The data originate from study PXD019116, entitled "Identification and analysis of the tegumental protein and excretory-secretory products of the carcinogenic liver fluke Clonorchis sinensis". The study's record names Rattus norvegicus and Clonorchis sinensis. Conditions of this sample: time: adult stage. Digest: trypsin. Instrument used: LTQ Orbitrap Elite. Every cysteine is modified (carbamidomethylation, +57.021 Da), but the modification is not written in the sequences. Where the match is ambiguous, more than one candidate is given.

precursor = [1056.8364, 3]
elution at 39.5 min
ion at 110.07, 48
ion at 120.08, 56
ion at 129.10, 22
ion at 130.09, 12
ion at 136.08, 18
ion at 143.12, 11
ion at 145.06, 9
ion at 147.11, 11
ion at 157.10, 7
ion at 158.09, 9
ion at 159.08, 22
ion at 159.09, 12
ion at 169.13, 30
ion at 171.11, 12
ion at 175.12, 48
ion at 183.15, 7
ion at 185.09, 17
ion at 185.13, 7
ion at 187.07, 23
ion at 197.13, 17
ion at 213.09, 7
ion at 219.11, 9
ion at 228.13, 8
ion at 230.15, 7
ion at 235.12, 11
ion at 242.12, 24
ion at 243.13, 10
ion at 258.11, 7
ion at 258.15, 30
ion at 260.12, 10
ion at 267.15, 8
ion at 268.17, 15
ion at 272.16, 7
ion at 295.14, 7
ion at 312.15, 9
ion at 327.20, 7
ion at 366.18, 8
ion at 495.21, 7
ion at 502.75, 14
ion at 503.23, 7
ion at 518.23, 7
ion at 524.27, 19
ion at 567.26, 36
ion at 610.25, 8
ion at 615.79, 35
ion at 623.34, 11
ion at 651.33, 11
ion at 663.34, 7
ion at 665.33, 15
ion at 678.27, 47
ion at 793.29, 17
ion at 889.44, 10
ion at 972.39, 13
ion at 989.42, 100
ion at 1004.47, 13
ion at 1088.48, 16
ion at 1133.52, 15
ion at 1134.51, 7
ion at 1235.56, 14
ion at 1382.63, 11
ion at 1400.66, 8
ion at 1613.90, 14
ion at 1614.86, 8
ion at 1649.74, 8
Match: SGIEPPSIEVHEDEPVAFFVPVDCGNGDR
Assignment confidence: very likely
Bonds covered: 10 of 28
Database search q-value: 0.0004
From protein: Titin (CLF_107077, G7YG49)
Location: 295-323
What each peak is:
ion at 110.07, 48 <immonium H>
ion at 120.08, 56 <immonium F>
ion at 129.10, 22 <?>
ion at 130.09, 12 <?>
ion at 136.08, 18 <?>
ion at 143.12, 11 <internal-GI-28>
ion at 145.06, 9 <b2>
ion at 147.11, 11 <?>
ion at 157.10, 7 <internal-PS-28>
ion at 158.09, 9 <y1-17>
ion at 159.08, 22 <?>
ion at 159.09, 12 <?>
ion at 169.13, 30 <internal-PV-28>
ion at 171.11, 12 <internal-GI>
ion at 175.12, 48 <y1>
ion at 183.15, 7 <?>
ion at 185.09, 17 <internal-PS>
ion at 185.13, 7 <?>
ion at 187.07, 23 <?>
ion at 197.13, 17 <internal-PV>
ion at 213.09, 7 <?>
ion at 219.11, 9 <internal-AF>
ion at 228.13, 8 <?>
ion at 230.15, 7 <a3>
ion at 235.12, 11 <?>
ion at 242.12, 24 <?>
ion at 243.13, 10 <internal-IE>
ion at 258.11, 7 <?>
ion at 258.15, 30 <b3>
ion at 260.12, 10 <?>
ion at 267.15, 8 <internal-FF-28>
ion at 268.17, 15 <internal-PVA>
ion at 272.16, 7 <?>
ion at 295.14, 7 <internal-FF>
ion at 312.15, 9 <internal-PVD>
ion at 327.20, 7 <?>
ion at 366.18, 8 <internal-EVH>
ion at 495.21, 7 <y9^2>
ion at 502.75, 14 <?>
ion at 503.23, 7 <?>
ion at 518.23, 7 <y5>
ion at 524.27, 19 <internal-PPSIE>
ion at 567.26, 36 <?>
ion at 610.25, 8 <?>
ion at 615.79, 35 <?>
ion at 623.34, 11 <internal-PPSIEV>
ion at 651.33, 11 <?>
ion at 663.34, 7 <?>
ion at 665.33, 15 <?>
ion at 678.27, 47 <y6>
ion at 793.29, 17 <y7>
ion at 889.44, 10 <?>
ion at 972.39, 13 <y9-17>
ion at 989.42, 100 <y9>
ion at 1004.47, 13 <?>
ion at 1088.48, 16 <y10>
ion at 1133.52, 15 <?>
ion at 1134.51, 7 <?>
ion at 1235.56, 14 <y11>
ion at 1382.63, 11 <y12>
ion at 1400.66, 8 <?>
ion at 1613.90, 14 <?>
ion at 1614.86, 8 <?>
ion at 1649.74, 8 <?>